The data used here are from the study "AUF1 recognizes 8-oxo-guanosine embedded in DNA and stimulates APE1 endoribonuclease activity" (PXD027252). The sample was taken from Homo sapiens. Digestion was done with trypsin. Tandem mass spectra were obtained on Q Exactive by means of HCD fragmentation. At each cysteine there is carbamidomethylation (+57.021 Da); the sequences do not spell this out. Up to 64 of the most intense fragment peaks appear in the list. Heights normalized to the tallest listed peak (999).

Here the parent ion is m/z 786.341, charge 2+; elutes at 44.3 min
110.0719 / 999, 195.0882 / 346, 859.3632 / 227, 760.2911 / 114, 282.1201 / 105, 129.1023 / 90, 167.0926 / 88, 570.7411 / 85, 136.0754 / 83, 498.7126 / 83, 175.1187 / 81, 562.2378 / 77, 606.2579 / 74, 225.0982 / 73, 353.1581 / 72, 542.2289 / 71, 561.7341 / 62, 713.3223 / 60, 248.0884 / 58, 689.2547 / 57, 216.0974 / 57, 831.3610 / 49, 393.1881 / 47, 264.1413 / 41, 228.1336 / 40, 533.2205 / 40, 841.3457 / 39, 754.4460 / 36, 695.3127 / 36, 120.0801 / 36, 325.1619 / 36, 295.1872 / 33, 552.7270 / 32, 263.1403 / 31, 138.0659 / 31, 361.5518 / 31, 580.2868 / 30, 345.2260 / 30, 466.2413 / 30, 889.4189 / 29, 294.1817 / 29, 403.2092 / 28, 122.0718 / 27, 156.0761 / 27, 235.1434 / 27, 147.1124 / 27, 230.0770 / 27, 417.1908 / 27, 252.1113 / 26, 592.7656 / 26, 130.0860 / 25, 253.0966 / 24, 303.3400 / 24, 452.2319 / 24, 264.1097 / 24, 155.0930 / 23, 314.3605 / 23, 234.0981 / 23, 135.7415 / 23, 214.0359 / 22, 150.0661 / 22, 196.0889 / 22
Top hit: HGSYEDAVHSGALND
Conf.: high
Other contenders: -
Explained intensity: 73%
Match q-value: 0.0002
From protein: T-complex protein 1 subunit alpha (TCP1, P17987)
Protein positions: 542-556
Species: Homo sapiens
Measured neutral mass: 1570.667 Da
Explained peaks: 248.0884 y2 | 713.3223 y7 | 195.0882 b2 | 282.1201 b3 | 689.2547 b6 | 760.2911 b7 | 859.3632 b8 | 498.7126 b9++ | 542.2289 b10++ | 570.7411 b11++ | 606.2579 b12++ | 230.0770 y2-H2O | 695.3127 y7-H2O | 264.1097 b3-H2O | 841.3457 b8-H2O | 533.2205 b10-H2O++ | 561.7341 b11-H2O++ | 167.0926 a2 | 831.3610 a8 | 216.0974 internal SGA | 225.0982 internal HS | 228.1336 internal LN | 353.1581 internal HSGA | 110.0719 immonium H | 136.0754 immonium Y | 562.2378 b11-H2O++ iso1